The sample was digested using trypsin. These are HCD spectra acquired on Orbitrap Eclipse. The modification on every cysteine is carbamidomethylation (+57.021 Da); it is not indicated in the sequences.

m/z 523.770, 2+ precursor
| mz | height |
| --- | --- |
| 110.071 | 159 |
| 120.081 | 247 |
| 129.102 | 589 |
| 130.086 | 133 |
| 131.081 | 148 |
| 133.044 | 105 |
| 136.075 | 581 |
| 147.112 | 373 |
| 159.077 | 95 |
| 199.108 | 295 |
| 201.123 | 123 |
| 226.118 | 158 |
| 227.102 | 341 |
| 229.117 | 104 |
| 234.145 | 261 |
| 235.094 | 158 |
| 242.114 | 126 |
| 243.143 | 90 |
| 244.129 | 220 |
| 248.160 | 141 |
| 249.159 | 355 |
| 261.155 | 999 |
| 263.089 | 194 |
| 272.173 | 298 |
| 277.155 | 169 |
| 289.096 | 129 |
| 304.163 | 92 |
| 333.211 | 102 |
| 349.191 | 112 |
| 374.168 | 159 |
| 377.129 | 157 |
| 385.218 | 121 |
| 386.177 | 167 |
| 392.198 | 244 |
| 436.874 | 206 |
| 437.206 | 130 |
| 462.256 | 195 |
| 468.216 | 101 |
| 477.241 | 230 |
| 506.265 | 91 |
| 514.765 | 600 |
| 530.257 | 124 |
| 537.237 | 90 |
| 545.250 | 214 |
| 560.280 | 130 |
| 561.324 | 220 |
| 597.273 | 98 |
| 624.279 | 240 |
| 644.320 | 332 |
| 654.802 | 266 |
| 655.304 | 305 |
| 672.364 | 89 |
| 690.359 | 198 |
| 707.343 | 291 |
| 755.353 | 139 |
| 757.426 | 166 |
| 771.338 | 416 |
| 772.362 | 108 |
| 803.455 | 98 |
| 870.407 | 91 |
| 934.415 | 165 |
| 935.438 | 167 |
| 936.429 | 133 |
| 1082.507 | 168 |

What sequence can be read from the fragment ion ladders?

Precursor (2+) at m/z 523.770: neutral mass 1045.525 Da.

For the y series, read from the C-terminus and start from water plus a proton (19.018):
y1 147.112: +128.094 = K
y2 234.145: +87.033 = S
y3 333.211: +99.066 = V
y4 462.256: +129.045 = E
y5 561.324: +99.068 = V
y6 690.359: +129.035 = E
y7 803.455: +113.096 = L/I
The gap from the last y ion to the whole peptide (MH+) is 243.08, which corresponds to a gap that may be D + Q, or E + N (this step gives no order)

Partial sequence: <243.08>LEVEVSK. Mass does not tell L from I, so L stands for either.

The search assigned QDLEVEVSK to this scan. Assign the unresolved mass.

243.08: QD, 243.086 by calculation
The whole peptide comes to 1045.529 Da, against 1045.525 measured.

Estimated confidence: very high
Interpreted peaks: 129.102 [y(1)-H2O]; 130.086 [y(1)-NH3]; 147.112 [y(1)]; 234.145 [y(2)]; 333.211 [y(3)]; 462.256 [y(4)]; 468.216 [b(4)-H2O]; 514.765 [p-H2O++]; 561.324 [y(5)]; 672.364 [y(6)-H2O]; 690.359 [y(6)]; 803.455 [y(7)]